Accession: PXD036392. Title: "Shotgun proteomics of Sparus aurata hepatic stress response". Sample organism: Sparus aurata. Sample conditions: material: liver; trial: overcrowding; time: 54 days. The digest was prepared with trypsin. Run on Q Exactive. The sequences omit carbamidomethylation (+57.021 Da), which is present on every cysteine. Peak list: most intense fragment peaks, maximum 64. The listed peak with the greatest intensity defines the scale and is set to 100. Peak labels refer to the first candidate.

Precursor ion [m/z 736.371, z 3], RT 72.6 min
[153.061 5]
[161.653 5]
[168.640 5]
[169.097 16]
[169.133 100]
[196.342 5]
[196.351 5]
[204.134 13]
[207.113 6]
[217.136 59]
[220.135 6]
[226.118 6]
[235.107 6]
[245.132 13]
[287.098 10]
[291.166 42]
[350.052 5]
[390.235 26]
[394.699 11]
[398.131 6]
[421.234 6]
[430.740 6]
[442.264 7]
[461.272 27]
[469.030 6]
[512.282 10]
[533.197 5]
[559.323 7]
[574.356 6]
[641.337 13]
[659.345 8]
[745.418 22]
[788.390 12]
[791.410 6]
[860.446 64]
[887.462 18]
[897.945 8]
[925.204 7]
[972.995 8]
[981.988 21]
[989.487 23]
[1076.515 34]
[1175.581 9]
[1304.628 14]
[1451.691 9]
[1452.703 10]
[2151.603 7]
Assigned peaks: {"204.134": "y2", "291.166": "y3", "390.235": "y4", "461.272": "y5", "574.356": "y6", "745.418": "y8", "860.446": "y9", "989.487": "y10", "1076.515": "y11", "1175.581": "y12", "1304.628": "y13", "1451.691": "y14", "897.945": "y17^2+", "981.988": "y19^2+", "245.132": "b2", "972.995": "y19-H2O^2+", "217.136": "a2", "169.097": "int PA", "287.098": "int N[Deamidated]GN", "512.282": "int PATNK", "659.345": "int PATNKF", "1452.703": "y14 13C"}
Proposed peptides:
#1 LMPATNKFEVSEN[Deamidated]GNLAVSGK, firm, 99%
PTMs: deamidation on N13
Formula: C95H155N25O33S
Calculated mass: 2206.0940 Da
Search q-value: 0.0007
Source protein: Fatty acid synthase (FASN, A0A671VFH0)
Location: 938-958
Organism: Sparus aurata
Precursor neutral mass: 2206.091 Da